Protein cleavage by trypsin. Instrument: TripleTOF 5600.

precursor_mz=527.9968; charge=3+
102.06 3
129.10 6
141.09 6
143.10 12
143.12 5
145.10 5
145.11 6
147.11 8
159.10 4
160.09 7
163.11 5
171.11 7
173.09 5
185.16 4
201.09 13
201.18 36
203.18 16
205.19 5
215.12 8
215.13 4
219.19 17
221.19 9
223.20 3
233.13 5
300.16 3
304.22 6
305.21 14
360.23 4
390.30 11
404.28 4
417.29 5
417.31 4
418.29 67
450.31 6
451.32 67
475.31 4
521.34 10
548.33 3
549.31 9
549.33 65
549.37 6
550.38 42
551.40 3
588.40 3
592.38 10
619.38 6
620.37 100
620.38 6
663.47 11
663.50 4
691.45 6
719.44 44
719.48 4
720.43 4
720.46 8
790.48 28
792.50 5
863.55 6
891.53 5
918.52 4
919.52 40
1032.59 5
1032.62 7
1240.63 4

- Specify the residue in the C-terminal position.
  Lysine, i.e. K.

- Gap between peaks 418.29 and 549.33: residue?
  That is a gap of 131.04, so it matches methionine (M) (residue mass 131.04).

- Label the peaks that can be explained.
  451.32 [y1], 418.29 [b1], 549.33 [b2], 719.44 [b4], 550.38 [y2], 919.52 [b6], 790.48 [b5], 201.09 [int. AE], 663.47 [y3], 390.30 [a1], 521.34 [a2], 592.38 [a3], 1032.62 [b7], 171.11 [int. AV], 691.45 [a4], 620.38 [b3], 863.55 [y5], 891.53 [a6], 143.12 [int. AV-CO], 173.09 [int. AE-CO], 792.50 [y4]

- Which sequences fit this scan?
  [+304.2054]-LMAVAELVK[+304.2054] (near certain, 99%)

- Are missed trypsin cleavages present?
  There are none.

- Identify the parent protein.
  CWF19-like protein 1 (Cwf19l1, Q8CI33), residues 248 to 256.

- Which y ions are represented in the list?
  y1, y2, y3, y4 and y5.